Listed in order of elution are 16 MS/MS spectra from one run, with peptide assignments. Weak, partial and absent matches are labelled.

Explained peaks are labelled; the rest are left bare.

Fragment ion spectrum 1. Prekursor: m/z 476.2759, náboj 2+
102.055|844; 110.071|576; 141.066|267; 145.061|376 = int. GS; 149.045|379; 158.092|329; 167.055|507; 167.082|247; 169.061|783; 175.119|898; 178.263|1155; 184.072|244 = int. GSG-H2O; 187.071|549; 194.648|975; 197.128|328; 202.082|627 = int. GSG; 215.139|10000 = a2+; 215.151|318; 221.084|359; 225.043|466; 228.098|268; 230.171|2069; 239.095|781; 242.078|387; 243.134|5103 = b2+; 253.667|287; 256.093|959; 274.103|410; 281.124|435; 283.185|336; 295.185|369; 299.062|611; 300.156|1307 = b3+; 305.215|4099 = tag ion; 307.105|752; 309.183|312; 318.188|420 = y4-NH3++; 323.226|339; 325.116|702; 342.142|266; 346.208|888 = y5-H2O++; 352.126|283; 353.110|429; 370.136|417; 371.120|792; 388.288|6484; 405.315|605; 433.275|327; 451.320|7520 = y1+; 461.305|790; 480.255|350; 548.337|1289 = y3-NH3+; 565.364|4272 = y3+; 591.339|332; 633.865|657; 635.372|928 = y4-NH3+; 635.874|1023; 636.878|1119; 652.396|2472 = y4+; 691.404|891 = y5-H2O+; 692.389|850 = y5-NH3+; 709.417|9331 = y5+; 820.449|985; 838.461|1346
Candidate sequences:
1) [Acetyl]-VTGSGGK[TMTpro] (35%)

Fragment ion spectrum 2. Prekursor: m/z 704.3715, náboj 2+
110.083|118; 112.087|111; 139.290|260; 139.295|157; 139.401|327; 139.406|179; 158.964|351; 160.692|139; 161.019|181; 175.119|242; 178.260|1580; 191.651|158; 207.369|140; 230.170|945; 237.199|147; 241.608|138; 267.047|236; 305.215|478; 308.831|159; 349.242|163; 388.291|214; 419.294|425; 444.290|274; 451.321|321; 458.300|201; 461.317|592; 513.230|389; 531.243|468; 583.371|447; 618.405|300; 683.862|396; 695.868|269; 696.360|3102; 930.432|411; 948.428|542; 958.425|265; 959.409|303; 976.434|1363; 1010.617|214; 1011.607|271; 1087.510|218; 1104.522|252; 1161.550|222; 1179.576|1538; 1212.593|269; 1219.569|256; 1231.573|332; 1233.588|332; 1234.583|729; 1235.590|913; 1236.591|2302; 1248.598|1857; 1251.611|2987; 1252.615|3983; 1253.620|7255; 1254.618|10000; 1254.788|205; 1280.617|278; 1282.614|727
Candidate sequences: none found

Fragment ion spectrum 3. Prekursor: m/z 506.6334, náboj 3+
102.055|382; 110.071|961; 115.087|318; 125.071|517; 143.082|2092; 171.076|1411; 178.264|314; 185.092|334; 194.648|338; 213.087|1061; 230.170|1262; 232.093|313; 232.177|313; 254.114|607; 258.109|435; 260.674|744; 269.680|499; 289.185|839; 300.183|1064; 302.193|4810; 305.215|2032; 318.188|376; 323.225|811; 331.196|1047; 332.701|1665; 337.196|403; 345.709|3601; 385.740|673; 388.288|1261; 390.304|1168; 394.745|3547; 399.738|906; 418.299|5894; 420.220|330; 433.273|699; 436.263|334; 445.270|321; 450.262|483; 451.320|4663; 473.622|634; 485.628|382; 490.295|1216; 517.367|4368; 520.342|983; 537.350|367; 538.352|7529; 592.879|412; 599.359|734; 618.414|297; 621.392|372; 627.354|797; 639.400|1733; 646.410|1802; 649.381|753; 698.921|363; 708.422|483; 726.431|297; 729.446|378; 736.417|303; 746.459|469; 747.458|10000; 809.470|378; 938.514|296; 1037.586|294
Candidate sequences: no peptide assigned

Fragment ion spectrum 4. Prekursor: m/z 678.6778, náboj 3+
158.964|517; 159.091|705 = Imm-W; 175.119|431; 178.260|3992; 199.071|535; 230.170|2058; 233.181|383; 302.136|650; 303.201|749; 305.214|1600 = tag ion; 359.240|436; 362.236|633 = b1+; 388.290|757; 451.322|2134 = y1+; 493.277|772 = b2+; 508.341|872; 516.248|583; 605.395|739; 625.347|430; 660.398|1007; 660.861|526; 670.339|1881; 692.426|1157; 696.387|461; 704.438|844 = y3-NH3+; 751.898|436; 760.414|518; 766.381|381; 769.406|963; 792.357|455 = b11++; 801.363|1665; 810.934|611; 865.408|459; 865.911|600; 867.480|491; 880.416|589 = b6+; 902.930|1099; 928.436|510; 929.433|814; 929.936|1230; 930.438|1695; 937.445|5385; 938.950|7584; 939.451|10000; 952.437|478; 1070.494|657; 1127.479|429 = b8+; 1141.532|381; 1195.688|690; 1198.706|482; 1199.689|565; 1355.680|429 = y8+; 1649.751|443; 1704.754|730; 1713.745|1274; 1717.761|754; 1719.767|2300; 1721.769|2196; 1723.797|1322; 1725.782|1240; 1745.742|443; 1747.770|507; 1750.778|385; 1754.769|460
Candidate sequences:
1) [TMTpro]-GMGESNC[Carbamidomethyl]SWNRK[TMTpro] (90%)
Modified residues: a TMTpro tag on the N-terminus, carbamidomethylation on C7 and a TMTpro tag on K12 | Calculated mass: 2033.0068 Da | Matched intensity: 11% | Backbone bonds with an ion: 6 of 11

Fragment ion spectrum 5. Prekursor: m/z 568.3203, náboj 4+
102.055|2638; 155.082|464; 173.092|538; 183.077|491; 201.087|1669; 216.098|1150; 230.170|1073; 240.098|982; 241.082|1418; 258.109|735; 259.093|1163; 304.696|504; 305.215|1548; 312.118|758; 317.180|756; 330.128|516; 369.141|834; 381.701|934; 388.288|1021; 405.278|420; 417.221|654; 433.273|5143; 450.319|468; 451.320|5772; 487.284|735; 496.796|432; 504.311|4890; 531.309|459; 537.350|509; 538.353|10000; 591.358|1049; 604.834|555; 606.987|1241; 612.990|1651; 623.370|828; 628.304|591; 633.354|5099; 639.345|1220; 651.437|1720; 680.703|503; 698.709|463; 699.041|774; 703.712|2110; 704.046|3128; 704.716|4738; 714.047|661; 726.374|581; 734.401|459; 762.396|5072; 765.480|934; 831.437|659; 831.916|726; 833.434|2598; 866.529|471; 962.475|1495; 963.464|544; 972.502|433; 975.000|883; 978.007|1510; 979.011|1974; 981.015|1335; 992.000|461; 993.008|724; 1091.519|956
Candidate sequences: no reliable match
Seems to contain ions of: [TMTpro]-QAEEAEEQANTNLSK[TMTpro] [z=4] - y1+ at 451.320, b2+ at 504.311, y2+ at 538.353, b3+ at 633.354, y3+ at 651.437, b4+ at 762.396, y4+ at 765.480, b5+ at 833.434, y5+ at 866.529, b6+ at 962.475, b7+ at 1091.519

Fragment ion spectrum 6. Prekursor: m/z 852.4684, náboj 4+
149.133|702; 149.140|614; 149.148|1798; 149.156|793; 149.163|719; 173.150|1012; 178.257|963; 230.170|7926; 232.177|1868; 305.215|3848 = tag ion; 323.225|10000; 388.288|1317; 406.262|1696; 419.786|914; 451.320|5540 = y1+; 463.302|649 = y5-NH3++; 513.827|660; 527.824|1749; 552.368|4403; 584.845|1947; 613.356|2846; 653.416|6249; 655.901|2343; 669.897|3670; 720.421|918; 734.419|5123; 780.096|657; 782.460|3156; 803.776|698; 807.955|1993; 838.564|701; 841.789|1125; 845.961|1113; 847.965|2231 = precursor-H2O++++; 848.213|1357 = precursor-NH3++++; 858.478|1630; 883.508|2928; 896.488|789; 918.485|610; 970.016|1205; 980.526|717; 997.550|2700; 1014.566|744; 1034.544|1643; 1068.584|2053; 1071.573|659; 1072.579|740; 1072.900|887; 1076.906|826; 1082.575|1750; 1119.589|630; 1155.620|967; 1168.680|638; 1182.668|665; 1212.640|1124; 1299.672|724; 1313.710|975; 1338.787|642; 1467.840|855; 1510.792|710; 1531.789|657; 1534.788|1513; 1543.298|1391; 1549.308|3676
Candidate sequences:
1) [TMTpro]-GSSRSTPC[Carbamidomethyl]FC[Carbamidomethyl]VNRPFIFFIQHIK[TMTpro] (25%)

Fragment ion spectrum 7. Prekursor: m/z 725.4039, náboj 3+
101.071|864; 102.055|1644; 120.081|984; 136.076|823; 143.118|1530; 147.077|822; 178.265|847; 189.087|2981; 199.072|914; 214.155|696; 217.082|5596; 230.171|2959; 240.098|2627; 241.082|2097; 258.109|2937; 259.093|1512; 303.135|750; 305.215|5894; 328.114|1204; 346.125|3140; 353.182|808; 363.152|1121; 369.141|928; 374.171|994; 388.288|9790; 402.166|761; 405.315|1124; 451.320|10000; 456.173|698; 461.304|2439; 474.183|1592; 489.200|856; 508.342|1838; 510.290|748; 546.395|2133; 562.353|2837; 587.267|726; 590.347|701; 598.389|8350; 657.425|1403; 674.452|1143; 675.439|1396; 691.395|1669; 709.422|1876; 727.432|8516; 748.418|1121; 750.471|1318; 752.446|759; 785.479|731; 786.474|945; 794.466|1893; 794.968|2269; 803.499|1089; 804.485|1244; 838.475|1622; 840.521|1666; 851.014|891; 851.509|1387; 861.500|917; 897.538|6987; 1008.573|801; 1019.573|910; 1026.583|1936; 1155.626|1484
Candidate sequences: none found

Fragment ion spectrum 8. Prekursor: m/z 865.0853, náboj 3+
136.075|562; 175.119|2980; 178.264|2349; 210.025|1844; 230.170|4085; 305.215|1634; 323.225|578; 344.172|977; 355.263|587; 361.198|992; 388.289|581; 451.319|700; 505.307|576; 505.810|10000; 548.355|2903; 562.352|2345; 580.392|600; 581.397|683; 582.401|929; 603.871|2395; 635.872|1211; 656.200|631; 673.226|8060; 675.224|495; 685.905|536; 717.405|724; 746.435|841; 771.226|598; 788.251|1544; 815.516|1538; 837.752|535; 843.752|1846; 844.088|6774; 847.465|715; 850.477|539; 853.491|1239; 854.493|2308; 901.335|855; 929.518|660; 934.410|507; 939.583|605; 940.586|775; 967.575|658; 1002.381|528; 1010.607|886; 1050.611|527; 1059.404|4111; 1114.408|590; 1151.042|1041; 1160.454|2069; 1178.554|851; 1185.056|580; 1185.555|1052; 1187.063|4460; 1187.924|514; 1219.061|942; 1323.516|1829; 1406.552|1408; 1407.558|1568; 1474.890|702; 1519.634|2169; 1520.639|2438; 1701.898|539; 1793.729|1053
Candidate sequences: not identified

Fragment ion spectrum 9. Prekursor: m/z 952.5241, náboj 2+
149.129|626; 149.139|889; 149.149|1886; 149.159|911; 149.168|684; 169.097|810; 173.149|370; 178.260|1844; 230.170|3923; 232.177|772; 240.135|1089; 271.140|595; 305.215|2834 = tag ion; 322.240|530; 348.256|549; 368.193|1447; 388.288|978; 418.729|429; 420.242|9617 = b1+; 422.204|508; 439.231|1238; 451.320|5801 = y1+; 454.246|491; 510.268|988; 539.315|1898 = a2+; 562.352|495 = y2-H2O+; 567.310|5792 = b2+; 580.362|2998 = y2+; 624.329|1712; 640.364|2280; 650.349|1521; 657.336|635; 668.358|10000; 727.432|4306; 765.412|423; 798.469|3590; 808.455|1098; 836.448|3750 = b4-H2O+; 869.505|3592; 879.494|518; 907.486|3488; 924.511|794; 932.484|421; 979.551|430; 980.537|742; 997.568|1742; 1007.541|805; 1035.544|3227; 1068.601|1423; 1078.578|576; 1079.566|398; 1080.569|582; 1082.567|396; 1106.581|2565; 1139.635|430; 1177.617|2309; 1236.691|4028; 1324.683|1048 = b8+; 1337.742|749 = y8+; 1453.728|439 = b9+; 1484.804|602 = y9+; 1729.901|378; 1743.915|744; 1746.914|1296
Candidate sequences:
1) [TMTpro]-DFMRNWGIEK[TMTpro] (40%)

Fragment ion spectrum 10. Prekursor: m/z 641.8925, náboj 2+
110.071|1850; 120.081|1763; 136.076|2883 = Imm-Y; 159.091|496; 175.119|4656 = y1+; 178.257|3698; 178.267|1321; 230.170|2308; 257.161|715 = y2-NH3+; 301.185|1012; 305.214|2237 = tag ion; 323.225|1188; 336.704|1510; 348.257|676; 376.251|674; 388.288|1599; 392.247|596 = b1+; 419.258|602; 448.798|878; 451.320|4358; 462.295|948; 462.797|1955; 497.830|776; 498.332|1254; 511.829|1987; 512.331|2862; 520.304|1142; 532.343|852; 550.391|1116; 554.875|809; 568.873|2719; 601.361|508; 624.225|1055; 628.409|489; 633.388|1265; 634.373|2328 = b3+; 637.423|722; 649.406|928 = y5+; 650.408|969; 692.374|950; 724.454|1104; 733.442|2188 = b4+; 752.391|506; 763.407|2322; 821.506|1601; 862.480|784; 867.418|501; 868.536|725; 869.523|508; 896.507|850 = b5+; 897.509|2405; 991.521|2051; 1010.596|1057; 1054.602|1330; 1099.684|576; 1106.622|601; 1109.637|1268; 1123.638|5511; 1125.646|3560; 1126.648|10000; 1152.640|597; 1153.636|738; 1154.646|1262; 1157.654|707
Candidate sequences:
1) [TMTpro]-SLEVYLVR (70%)

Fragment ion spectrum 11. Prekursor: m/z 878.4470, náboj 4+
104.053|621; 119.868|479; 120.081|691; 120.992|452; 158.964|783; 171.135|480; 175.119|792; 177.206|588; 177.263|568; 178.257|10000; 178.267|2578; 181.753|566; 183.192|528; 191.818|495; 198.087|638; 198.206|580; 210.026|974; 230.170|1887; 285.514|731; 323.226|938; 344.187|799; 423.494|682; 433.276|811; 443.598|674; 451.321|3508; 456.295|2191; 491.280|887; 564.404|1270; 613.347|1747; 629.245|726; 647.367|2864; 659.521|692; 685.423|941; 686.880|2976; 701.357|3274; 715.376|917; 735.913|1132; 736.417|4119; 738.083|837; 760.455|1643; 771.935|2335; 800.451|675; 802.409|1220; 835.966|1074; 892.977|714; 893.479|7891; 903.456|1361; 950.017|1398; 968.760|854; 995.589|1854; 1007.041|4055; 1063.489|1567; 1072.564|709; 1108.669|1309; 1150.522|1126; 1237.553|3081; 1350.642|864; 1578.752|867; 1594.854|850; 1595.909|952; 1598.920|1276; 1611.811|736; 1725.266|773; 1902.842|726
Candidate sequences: unassigned
Seems to contain ions of: [TMTpro]-GAVDIPAAASFK[TMTpro] [z=2] - b2+ at 433.276, y1+ at 451.321, b4+ at 647.367, y3+ at 685.423, b5+ at 760.455, y7+ at 995.589, y8+ at 1108.669

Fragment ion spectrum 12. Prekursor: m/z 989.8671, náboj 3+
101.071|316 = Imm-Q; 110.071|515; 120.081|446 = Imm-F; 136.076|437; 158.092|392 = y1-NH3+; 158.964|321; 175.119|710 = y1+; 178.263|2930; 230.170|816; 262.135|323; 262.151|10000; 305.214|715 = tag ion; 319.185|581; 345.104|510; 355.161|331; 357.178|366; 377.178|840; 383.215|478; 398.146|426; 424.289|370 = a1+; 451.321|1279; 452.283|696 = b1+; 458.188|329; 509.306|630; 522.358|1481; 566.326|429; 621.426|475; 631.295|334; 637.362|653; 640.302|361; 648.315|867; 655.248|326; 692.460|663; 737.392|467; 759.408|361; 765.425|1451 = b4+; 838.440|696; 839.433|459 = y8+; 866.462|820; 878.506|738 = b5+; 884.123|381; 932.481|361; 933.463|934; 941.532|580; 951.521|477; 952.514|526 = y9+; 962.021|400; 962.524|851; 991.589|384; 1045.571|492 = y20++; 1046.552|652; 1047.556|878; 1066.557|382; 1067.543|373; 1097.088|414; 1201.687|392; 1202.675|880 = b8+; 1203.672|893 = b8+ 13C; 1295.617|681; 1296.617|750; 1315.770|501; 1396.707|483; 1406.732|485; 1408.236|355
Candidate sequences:
1) [TMTpro]-FPSELVQPAAAPDFLQLPAEPGRGR (55%)

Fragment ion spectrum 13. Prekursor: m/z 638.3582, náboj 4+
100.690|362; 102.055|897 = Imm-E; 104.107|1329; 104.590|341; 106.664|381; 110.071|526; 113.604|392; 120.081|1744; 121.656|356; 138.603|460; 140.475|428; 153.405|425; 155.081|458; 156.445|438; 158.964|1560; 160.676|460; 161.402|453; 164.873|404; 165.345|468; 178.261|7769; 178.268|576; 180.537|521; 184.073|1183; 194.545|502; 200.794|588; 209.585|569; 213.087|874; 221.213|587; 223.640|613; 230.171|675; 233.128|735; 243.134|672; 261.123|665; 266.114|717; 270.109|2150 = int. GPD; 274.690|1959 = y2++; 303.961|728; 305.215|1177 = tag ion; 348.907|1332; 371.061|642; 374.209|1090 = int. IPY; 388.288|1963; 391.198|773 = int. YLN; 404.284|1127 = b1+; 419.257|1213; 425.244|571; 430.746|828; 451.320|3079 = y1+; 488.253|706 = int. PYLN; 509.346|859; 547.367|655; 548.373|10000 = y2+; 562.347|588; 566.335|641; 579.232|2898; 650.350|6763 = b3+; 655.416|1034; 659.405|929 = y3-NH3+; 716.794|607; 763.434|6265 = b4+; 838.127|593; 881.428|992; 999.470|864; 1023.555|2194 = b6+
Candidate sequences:
1) [TMTpro]-VMDIPYLNLEGPDLQPK[TMTpro] (90%)
Modified residues: a TMTpro tag on the N-terminus and a TMTpro tag on K17 | Calculated mass: 2549.4060 Da | Matched intensity: 46% | Backbone bonds with an ion: 6 of 16

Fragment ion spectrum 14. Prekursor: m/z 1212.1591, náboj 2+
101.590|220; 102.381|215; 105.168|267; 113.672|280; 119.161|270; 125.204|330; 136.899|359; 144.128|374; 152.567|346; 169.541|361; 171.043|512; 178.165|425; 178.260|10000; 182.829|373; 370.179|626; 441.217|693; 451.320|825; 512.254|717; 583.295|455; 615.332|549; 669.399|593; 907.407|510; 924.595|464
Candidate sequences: no confident match

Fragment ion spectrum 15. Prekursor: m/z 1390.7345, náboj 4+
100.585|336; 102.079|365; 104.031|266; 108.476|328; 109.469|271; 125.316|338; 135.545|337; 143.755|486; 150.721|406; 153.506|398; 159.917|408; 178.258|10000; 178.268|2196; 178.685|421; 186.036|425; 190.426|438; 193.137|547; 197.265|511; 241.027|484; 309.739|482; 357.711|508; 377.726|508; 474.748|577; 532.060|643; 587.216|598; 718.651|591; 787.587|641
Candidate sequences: unassigned

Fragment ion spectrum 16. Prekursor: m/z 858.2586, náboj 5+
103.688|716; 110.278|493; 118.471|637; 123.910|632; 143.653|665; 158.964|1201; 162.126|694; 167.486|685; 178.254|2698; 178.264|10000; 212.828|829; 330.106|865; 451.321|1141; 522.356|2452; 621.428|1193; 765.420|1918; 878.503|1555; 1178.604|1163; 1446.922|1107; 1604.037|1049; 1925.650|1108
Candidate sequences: no reliable match

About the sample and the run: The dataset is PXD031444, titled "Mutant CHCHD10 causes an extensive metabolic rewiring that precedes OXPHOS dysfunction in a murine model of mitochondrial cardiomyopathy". The origin of the sample is Mus musculus. Recorded for this sample: material: heart. Digestion protease: trypsin. Instrument: Orbitrap Fusion Lumos; fragmentation: HCD.